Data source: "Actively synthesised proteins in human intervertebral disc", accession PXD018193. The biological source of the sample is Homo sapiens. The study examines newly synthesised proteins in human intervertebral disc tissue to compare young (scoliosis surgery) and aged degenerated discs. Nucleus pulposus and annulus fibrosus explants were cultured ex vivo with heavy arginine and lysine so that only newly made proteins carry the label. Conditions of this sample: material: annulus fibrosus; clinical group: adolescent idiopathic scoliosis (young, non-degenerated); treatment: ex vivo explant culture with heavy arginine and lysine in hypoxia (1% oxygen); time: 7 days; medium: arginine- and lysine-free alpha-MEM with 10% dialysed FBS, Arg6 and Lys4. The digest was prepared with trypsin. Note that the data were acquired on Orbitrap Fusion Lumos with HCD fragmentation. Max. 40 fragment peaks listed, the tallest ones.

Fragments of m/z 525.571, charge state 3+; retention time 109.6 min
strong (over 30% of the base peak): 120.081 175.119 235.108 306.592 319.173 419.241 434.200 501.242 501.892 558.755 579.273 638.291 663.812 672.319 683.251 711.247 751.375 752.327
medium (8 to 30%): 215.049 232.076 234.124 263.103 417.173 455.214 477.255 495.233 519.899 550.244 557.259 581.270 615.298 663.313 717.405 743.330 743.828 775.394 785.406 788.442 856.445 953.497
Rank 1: AC(cam)NLDVILGFDGSR plus a calcium ion in place of two protons (+37.947 Da), site not determined 90%
From protein: Collagen alpha-3(VI) chain (COL6A3, P12111); Protein positions: 1834-1847; Precursor neutral mass: 1573.691 Da
Ions assigned: Imm-F at 120.08, y1 at 175.12, b2 at 232.08, int. FD-CO at 235.11, int. FD at 263.10, y3 at 319.17, y4-NH3 at 417.17, y4 at 434.20, y13 3+ at 501.89, parent-NH3 3+ at 519.90, y10-NH3 2+ at 550.24, y10 2+ at 558.76, y5 at 581.27, y11 2+ at 615.30, y6 at 638.29, y12-H2O 2+ at 663.31, y12-NH3 2+ at 663.81, y12 2+ at 672.32, a6 at 683.25, b6 at 711.25, y13-H2O 2+ at 743.33, y13-NH3 2+ at 743.83, y7 at 751.38, y13 2+ at 752.33